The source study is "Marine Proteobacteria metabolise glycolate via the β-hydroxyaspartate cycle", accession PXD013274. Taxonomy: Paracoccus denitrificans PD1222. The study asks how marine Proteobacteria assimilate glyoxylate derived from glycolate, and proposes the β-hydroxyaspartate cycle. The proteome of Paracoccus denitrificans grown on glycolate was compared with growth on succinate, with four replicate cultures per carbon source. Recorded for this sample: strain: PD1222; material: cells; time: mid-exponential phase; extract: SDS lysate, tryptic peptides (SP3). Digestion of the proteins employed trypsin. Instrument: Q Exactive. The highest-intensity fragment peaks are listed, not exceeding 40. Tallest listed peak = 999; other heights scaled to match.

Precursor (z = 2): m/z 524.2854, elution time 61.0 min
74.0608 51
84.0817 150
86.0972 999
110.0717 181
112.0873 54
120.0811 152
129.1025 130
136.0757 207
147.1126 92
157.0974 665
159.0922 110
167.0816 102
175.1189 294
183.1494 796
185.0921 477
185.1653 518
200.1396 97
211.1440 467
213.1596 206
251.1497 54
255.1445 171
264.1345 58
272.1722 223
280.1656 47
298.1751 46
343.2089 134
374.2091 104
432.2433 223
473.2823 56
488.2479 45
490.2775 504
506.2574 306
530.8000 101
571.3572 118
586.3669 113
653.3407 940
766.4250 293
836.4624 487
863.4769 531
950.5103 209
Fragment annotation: y1+ = 175.12; y2+ = 272.17; y3+ = 343.21; y4+ = 490.28; y5+ = 653.34; y6+ = 766.43; y7+ = 863.48; y7++ = 432.24; y8+ = 950.51; b2+ = 185.09; y2-NH3+ = 255.14; b2-H2O+ = 167.08; b3-H2O+ = 264.13; a2+ = 157.10; PL-CO internal = 183.15; PL internal = 211.14; SPL-H2O internal = 280.17; SPL internal = 298.18; PLY internal = 374.21; immonium L/I = 86.10; immonium R-NH3 = 112.09; immonium F = 120.08; immonium Y = 136.08
Likeliest peptide: PSPLYFAPR (prob. 99%)
Mods: none
Theoretical neutral mass: 1046.5549 Da
Precursor mass error: +1.3 ppm
Bonds covered: 8 of 8
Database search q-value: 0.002
Protein match: Tryptophan synthase beta chain (trpB, A1B8L3)
Protein positions: 66-74
Order not shown by the fragments: none